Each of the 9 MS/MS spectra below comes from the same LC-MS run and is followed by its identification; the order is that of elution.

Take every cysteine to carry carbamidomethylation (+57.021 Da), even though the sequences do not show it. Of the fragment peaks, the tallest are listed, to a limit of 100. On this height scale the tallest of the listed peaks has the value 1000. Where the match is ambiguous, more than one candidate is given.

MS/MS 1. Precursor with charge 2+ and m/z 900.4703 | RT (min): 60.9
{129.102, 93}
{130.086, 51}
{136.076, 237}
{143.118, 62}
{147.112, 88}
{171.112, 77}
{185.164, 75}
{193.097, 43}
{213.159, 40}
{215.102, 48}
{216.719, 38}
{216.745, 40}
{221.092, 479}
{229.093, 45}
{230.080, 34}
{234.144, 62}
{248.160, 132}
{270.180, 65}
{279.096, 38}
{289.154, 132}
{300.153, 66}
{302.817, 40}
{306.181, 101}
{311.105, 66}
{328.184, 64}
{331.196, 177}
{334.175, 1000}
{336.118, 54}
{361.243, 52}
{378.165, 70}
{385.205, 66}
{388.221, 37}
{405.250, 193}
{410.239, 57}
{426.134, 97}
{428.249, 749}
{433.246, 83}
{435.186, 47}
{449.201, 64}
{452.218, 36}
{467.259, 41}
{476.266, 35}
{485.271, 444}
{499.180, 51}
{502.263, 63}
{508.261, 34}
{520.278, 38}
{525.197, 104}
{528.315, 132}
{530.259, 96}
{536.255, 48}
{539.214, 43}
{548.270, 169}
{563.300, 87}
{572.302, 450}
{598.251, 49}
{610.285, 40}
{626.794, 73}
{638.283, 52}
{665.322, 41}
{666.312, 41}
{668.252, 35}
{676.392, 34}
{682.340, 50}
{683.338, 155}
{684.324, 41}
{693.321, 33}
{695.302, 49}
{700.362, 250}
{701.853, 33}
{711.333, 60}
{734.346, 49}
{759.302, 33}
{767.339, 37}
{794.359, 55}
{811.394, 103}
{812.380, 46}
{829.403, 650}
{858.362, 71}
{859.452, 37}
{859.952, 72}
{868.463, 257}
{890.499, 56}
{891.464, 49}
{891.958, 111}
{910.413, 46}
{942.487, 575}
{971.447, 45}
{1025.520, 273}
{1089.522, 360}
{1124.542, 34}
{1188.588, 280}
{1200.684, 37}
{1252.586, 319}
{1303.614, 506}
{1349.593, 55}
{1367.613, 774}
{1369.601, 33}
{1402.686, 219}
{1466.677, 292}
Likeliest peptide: NGGLGHM(+15.99)NITLLSDITK - 0.90
Observed mass: 1798.926 Da
Peak labels: parent-64(2+) (868.46), y2 (248.16), parent-17(2+) (891.96), y1-18 (129.10), y1 (147.11), y5 (563.30), b14-18(2+) (711.33), y3 (361.24), y1-17 (130.09), parent-18(2+) (891.46), b6 (536.26), b9 (910.41), b3 (229.09), y11-64 (1200.68), y4 (476.27), y6 (676.39), b11 (1124.54), a6 (508.26)

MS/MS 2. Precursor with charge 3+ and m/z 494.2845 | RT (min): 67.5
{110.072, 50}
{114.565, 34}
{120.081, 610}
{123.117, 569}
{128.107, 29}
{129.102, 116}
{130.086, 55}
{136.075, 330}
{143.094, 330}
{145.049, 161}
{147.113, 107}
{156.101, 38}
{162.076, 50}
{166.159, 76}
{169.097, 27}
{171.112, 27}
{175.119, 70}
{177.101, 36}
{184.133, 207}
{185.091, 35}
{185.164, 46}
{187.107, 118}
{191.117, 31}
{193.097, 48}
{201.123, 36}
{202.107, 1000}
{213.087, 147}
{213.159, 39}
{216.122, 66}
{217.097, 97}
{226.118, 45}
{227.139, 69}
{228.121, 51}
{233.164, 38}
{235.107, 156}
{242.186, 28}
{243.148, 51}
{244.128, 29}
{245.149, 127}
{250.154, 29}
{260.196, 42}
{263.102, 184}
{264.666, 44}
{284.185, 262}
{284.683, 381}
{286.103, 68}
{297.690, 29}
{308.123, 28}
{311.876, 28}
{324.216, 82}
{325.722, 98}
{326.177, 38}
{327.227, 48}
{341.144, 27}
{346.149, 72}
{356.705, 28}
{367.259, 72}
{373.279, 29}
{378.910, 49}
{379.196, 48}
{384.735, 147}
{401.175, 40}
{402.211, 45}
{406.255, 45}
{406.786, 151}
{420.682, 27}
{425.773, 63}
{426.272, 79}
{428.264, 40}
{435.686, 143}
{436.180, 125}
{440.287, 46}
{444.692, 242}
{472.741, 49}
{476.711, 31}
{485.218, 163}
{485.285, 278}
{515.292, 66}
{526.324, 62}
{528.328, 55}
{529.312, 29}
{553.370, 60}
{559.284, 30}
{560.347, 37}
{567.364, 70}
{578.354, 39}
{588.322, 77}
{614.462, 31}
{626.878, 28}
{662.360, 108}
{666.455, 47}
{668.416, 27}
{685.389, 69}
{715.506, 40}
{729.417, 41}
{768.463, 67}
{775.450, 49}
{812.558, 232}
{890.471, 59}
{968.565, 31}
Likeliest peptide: FDVSGYPTIKILK - 0.99
Source protein: Protein disulfide-isomerase A4 (Pdia4, P08003)
Observed mass: 1479.832 Da
Peak labels: imm(F) (120.08), imm(Y) (136.08), y7 (812.56), b2 (263.10), a2 (235.11), y7(2+) (406.79), y1-18 (129.10), y1 (147.11), internal PTIKI (553.37), y1-17 (130.09), internal PTIKIL (666.46), internal PTIK (440.29), internal VSG-18 (226.12), y2 (260.20), y6 (715.51), y10(2+) (560.35), y5 (614.46), internal VSG (244.13), y3 (373.28), internal SGY (308.12), y2-18 (242.19)

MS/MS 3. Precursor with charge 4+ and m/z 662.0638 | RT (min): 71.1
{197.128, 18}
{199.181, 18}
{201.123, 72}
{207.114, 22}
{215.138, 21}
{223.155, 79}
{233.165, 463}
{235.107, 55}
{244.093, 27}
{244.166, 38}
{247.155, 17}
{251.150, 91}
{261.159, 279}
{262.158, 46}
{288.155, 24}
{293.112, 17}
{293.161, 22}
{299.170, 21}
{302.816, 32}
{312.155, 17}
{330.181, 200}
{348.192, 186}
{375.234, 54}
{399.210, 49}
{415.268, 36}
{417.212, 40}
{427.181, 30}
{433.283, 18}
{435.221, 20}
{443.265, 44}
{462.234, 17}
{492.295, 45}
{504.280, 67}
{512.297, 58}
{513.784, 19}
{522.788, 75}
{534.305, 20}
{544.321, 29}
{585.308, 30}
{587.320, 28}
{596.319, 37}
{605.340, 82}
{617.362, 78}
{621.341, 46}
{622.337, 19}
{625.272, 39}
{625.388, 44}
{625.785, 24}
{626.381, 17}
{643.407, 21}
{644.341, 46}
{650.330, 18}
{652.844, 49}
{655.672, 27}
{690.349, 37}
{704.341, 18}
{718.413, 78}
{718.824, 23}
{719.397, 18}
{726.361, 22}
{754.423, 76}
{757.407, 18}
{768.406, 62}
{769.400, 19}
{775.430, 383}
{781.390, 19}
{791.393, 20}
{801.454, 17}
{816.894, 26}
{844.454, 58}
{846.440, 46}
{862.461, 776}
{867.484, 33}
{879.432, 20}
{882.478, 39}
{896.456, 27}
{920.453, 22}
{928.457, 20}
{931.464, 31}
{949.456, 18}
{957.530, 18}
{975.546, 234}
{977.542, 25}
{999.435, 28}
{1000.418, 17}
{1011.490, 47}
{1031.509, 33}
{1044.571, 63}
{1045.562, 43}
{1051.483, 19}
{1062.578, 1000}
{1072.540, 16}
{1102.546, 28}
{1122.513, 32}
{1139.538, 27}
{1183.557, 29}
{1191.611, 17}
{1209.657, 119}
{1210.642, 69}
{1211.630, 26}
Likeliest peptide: HIPSSM(+15.99)EHSVQWAQDQFEGLFR - 0.90
Observed mass: 2644.226 Da
Peak labels: b2 (251.15), a2 (223.16), y6 (768.41), y8 (1011.49), y5 (621.34), y4 (492.30), y9-17 (1122.51), y7 (896.46), y9 (1139.54), y7-17 (879.43)
Further peaks fit a co-eluting peptide: IFSLSGTLETVR [z=2] - b2 (261.16), b3 (348.19), y3 (375.23), y4 (504.28), y5 (617.36), y6 (718.41), y7 (775.43), y8 (862.46), y9 (975.55), y10 (1062.58)

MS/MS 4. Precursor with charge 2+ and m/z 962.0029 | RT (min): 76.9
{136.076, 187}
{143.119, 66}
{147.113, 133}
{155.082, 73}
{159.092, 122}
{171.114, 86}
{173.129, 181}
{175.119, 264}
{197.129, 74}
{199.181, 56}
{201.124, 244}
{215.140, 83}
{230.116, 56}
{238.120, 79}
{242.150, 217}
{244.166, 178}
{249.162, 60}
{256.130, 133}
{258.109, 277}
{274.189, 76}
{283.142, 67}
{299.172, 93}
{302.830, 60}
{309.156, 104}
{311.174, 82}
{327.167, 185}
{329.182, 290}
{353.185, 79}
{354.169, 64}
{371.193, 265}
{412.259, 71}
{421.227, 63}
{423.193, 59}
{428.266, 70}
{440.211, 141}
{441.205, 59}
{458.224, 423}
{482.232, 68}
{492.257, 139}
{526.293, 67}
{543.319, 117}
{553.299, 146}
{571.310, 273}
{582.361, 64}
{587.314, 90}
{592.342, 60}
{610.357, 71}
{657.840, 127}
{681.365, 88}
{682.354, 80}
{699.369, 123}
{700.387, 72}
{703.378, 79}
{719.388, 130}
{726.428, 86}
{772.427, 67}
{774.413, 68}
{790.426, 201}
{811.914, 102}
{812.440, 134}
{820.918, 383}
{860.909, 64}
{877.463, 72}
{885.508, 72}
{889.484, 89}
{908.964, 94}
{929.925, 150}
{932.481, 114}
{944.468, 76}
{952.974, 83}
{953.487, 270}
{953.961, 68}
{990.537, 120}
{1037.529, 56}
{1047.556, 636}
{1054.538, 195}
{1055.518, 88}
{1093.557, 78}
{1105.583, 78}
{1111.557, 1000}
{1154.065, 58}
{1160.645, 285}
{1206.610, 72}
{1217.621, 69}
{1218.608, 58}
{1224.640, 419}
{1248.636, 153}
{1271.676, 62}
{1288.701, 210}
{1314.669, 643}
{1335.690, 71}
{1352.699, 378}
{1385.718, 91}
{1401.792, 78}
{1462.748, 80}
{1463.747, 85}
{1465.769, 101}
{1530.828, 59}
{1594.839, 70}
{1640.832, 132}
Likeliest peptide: SLQELQIGTYANIAM(+15.99)VR - 0.99
Source protein: 5'-AMP-activated protein kinase subunit gamma-1 (Prkag1, O54950)
Observed mass: 1921.991 Da
Peak labels: y10 (1111.56), y10-64 (1047.56), b4 (458.22), y11 (1224.64), y12 (1352.70), b3 (329.18), y11-64 (1160.65), internal QE (258.11), b5 (571.31), y8 (953.49), internal LQE (371.19), y1 (175.12), b2 (201.12), internal LQ (242.15), y12-64 (1288.70), y7 (790.43), y9 (1054.54), imm(Y) (136.08), a2 (173.13), b5-18 (553.30), b4-18 (440.21), y4 (492.26), y6 (719.39), b6 (699.37), y9-64 (990.54), y13 (1465.77), internal QIG (299.17), y8-64 (889.48), b6-18 (681.37), y7-64 (726.43), internal IG (171.11), b3-18 (311.17), internal LQE-18 (353.19), y10-18 (1093.56), y13-64 (1401.79), y2 (274.19), internal LQIG (412.26), y12-17 (1335.69), y14 (1594.84), y4-64 (428.27), internal IG-28 (143.12), y3 (421.23), b4-17 (441.21), y14-64 (1530.83), internal QE-28 (230.12)

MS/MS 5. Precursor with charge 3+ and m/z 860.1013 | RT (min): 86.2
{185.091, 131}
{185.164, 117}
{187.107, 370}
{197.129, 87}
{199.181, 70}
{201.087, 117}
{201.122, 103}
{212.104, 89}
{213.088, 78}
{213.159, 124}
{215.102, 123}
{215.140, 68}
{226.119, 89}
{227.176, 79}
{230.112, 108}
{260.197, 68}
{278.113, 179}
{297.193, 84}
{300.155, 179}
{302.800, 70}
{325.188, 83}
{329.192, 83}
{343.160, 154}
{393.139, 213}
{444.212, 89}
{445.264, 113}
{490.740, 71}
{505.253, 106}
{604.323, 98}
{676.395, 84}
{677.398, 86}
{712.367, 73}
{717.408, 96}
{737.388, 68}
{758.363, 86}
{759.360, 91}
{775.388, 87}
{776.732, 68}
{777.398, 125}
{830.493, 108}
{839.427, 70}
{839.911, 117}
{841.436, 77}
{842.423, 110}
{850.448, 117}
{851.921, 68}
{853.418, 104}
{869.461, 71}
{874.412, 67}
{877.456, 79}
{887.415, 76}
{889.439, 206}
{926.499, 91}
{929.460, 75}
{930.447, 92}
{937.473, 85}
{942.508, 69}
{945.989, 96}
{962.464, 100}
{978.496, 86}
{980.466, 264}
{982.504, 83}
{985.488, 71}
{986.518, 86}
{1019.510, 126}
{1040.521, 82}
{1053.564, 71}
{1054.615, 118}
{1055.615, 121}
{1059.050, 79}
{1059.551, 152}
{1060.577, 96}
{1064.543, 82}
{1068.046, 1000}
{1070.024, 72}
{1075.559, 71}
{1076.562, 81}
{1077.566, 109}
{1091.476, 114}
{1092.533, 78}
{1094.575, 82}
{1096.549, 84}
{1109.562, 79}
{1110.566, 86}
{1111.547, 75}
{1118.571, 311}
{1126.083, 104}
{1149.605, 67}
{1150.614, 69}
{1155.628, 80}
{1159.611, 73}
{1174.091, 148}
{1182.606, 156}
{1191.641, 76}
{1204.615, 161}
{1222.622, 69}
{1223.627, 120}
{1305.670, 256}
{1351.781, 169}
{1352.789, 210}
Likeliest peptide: DVQTPFLVELEVLDGHEPDGGRR - 0.90
Observed mass: 2577.282 Da
Peak labels: y19(2+) (1068.05), a2 (187.11), y20(2+) (1118.57), y9 (980.47), y16(2+) (889.44), y21(2+) (1182.61), b3 (343.16), y19-17(2+) (1059.55), y21-17(2+) (1174.09), y18(2+) (1019.51), b2 (215.10), y22-17(2+) (1223.63), y15(2+) (839.91), y4 (445.26), y9-18 (962.46), y17(2+) (945.99), b4 (444.21), y14(2+) (775.39), y17-17(2+) (937.47), y19-18(2+) (1059.05), y20-18(2+) (1109.56), y9(2+) (490.74)
Further peaks fit a co-eluting peptide: AEVITCDVLLVCIGR [z=2] - b2 (201.09), b3 (300.16), y4 (505.25), y5 (604.32), y6 (717.41), y7 (830.49), y10 (1204.62), y11 (1305.67)

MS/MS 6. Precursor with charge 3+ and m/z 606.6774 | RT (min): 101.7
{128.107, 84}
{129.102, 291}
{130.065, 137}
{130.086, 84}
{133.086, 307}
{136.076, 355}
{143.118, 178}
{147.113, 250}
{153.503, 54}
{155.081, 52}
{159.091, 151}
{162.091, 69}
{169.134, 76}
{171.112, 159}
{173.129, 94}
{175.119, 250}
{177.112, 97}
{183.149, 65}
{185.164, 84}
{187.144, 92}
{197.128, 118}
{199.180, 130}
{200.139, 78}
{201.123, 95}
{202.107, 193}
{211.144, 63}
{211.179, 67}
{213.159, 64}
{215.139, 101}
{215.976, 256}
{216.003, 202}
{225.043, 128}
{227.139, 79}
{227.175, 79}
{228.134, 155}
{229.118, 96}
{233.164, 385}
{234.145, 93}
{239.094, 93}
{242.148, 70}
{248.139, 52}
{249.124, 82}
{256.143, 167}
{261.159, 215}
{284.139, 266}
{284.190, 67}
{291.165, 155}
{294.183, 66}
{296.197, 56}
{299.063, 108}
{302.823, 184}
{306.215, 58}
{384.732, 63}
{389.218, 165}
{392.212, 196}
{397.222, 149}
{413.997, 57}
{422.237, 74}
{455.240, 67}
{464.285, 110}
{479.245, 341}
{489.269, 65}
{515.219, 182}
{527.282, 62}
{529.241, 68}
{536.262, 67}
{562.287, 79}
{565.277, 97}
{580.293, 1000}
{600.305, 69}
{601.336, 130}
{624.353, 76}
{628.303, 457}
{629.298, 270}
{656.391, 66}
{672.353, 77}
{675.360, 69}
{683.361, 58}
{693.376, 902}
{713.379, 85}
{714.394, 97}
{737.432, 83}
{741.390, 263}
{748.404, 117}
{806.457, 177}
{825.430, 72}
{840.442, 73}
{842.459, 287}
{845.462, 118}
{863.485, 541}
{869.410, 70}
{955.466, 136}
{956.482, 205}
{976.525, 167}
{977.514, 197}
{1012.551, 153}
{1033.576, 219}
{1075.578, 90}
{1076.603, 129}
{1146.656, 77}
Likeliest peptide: FLQPWLGLGLLTSTGSK - 0.99
Observed mass: 1817.010 Da
Peak labels: y6 (580.29), y7 (693.38), y9 (863.49), a2 (233.16), y5 (479.25), y1-18 (129.10), b7 (842.46), y1 (147.11), y11 (1033.58), b2 (261.16), y4 (392.21), y8 (806.46), b3 (389.22), internal GLG (228.13), y3 (291.17), b9 (1012.55), imm(W) (159.09), internal PWL (397.22), y9-18 (845.46), y2 (234.15), y1-17 (130.09), y6-18 (562.29), b5 (672.35), y12 (1146.66), internal PWLGLG (624.35), b7-17 (825.43), y7-18 (675.36)

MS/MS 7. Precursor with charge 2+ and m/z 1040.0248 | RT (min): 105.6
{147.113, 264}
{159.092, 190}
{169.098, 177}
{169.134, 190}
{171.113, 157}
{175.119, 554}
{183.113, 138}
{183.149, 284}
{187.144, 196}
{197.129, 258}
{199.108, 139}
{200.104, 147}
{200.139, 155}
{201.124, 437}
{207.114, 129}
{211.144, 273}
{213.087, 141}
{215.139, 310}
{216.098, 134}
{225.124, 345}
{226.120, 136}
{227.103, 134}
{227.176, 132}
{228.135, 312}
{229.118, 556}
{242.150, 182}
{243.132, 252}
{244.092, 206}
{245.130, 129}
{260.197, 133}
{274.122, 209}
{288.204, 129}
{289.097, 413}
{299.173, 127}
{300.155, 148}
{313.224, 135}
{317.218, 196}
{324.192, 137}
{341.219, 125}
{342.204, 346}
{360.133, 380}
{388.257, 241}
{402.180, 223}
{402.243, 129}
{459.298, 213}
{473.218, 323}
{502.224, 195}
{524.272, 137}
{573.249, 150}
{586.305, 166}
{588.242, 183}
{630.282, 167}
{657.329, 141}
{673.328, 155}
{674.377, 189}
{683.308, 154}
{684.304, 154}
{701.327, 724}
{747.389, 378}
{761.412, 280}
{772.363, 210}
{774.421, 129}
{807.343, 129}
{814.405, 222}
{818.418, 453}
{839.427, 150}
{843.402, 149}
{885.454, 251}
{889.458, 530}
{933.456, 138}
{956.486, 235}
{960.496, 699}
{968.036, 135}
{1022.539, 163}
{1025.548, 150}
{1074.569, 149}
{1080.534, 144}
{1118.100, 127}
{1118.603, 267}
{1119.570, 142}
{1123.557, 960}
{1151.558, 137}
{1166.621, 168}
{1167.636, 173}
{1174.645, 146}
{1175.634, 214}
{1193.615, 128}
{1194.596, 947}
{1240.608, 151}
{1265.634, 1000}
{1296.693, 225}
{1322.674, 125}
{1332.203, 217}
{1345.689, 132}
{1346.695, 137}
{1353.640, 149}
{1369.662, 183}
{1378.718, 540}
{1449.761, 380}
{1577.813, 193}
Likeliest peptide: DILCQALAAYAAACQAAGIK - 0.99
Source protein: Mucin-2 (Fcgbp, E9Q9C6)
Observed mass: 2078.035 Da
Peak labels: y13 (1265.63), y11 (1123.56), y12 (1194.60), b6 (701.33), y10 (960.50), b2 (229.12), y14 (1378.72), y9 (889.46), y8 (818.42), a2 (201.12), internal CQ (289.10), internal CQA (360.13), y15 (1449.76), y7 (747.39), b3 (342.20), internal LCQA (473.22), y1 (147.11), b8 (885.45), y4 (388.26), b9 (956.49), internal LCQ (402.18), b7 (814.41), y5 (459.30), internal LC (274.12), y3 (317.22), y16 (1577.81), internal AGI (242.15), b5 (630.28), internal GI (171.11), b6-18 (683.31), b6-17 (684.30), internal QA (200.10), b10 (1119.57), b3-18 (324.19), y2 (260.20), internal IL (227.18)

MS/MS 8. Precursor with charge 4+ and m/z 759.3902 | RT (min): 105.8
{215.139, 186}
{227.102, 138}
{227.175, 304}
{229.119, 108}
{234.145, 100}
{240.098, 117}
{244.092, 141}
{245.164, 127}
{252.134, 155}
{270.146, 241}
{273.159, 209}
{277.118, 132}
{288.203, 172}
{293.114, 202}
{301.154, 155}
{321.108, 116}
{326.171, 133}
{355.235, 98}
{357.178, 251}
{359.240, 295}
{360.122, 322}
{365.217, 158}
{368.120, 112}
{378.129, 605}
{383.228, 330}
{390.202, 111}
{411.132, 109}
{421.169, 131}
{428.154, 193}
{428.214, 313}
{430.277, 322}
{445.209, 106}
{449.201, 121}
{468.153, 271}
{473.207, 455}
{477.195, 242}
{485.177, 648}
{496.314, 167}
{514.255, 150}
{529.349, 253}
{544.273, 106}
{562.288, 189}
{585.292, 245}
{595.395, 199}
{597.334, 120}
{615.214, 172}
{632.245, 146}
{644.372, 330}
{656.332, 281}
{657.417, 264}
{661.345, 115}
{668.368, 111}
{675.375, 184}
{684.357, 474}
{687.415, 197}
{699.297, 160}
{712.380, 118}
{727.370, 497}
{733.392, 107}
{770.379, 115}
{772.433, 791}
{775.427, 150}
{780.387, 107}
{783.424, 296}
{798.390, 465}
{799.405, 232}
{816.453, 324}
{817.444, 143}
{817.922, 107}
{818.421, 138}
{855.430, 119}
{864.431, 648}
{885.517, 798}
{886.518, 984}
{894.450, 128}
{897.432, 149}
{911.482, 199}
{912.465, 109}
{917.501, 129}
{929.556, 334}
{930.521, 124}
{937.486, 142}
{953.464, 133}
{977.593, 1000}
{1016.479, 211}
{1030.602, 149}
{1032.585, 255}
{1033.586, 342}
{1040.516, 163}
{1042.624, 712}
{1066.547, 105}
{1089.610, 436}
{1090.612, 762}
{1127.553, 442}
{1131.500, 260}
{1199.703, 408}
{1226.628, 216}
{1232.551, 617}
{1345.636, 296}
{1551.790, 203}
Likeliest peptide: LTAFELVYEQIPATLITDSMAAAAMAHR - 0.99
Source protein: Methylthioribose-1-phosphate isomerase (Mri1, Q9CQT1)
Observed mass: 3033.532 Da
Peak labels: y17(2+) (864.43), y12 (1232.55), y7 (727.37), y13 (1345.64), y6 (656.33), y11 (1131.50), y5 (585.29), y10 (1016.48), b5 (562.29), b2 (215.14), b6 (675.38), y20-18(2+) (1040.52), y4 (514.26), y17-18(2+) (855.43), y18-17(2+) (912.47), y15(2+) (780.39), y16(3+) (544.27), b9 (1066.55)

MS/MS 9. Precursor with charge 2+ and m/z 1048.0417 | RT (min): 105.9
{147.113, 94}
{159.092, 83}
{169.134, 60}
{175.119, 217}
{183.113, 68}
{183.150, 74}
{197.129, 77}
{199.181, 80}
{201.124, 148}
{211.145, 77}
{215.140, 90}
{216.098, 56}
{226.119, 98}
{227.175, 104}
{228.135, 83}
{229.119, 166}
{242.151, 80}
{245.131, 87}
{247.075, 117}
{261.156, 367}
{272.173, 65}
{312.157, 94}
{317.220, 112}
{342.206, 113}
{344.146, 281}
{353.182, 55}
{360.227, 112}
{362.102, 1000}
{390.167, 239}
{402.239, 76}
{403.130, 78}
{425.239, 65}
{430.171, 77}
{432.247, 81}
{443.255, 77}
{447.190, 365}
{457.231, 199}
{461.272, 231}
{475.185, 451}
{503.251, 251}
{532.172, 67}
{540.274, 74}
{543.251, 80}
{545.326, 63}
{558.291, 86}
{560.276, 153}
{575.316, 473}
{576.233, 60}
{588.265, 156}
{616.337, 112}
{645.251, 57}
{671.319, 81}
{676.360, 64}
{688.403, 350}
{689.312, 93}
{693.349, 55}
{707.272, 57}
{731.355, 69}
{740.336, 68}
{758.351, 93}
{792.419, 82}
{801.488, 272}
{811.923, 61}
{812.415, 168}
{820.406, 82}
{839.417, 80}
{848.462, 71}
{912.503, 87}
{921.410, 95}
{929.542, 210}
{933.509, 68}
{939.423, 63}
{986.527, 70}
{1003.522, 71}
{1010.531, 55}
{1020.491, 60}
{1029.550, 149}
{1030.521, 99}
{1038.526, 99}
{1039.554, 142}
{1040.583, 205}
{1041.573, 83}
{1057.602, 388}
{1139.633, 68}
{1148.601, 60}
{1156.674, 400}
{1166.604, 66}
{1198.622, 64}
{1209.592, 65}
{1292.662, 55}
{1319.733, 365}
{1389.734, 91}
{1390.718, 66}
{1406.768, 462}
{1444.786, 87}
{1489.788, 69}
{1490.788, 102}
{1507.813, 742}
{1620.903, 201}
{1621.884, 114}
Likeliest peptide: MDDLLTSYVQQLLNTVNK - 0.99
Source protein: Unconventional myosin-VIIb (Myo7b, Q99MZ6)
Observed mass: 2094.069 Da
Peak labels: b3 (362.10), y13 (1507.81), y5 (575.32), y12 (1406.77), b4 (475.19), y10 (1156.67), y9 (1057.60), y2 (261.16), y11 (1319.73), a4 (447.19), y6 (688.40), internal DDL (344.15), y7 (801.49), y4 (461.27), y8 (929.54), y9-17 (1040.58), y14 (1620.90), internal DDLL (457.23), internal DL (229.12), b5 (588.27), a5 (560.28), internal TV (201.12), b2 (247.08), internal DLL (342.21), y3 (360.23), internal LL (227.18), y13-17 (1490.79), b8-18 (921.41), y1 (147.11), b7-18 (758.35), b6 (689.31), y12-17 (1389.73), internal LT (215.14), y5-17 (558.29), internal VQ (228.14), internal LL-28 (199.18), internal QL (242.15), y4-18 (443.26), internal LT-18 (197.13), y13-18 (1489.79), y10-17 (1139.63), internal TV-18 (183.11), b8 (939.42), internal NT (216.10)

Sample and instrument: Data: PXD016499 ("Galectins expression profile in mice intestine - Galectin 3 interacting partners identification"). The sample comes from Mus musculus. Recorded for this sample: strain: C57BL/6; material: jejunum enterocytes. Digested with trypsin. Fragmentation method: HCD.